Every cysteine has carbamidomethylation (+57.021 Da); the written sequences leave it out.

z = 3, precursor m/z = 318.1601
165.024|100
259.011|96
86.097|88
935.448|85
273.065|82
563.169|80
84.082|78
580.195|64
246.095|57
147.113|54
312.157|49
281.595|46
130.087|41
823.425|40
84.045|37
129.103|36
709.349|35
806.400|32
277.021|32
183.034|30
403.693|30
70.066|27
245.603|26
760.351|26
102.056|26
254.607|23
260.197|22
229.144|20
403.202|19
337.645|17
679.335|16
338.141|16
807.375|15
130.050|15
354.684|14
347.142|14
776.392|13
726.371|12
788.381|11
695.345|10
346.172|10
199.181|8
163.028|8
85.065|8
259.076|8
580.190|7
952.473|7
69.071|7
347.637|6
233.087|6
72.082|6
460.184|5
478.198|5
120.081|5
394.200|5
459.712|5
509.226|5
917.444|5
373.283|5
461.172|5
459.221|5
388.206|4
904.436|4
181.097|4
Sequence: EPSLDIIK and a calcium ion in place of two protons (+37.947 Da), position not fixed by the fragments [90%]
Protein match: Biotin carboxylase (SMACR_09567, A0A8S8ZG96)
Species: Sordaria macrospora
Observed mass: 951.458 Da
Assignments: {"70.066": "immonium P", "84.045": "immonium E-H2O", "84.082": "immonium K-NH3", "86.097": "immonium L/I", "102.056": "a1", "129.103": "y1-H2O", "130.087": "y1-NH3", "147.113": "y1", "260.197": "y2", "312.157": "p-H2O+++", "354.684": "y6-H2O++", "373.283": "y3", "509.226": "y4-NH3", "580.195": "b5", "709.349": "y6-NH3", "726.371": "y6", "806.400": "y7-NH3", "823.425": "y7", "952.473": "p"}

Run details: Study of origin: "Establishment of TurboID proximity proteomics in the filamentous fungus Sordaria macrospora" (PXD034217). Sample species: Sordaria macrospora. Sample details: material: mycelium; medium: Sordaria Westergaard's medium with 50 nM biotin and 40 mg/L arginine; time: 4 days growth; treatment: biotin boost 10 µM, 30 min; extract: biotin affinity purification (Strep-Tactin). Digestion was done with trypsin. These spectra were measured on Q Exactive HF. Multiply charged fragments may be listed at their singly charged m/z, since the data were charge-deconvoluted.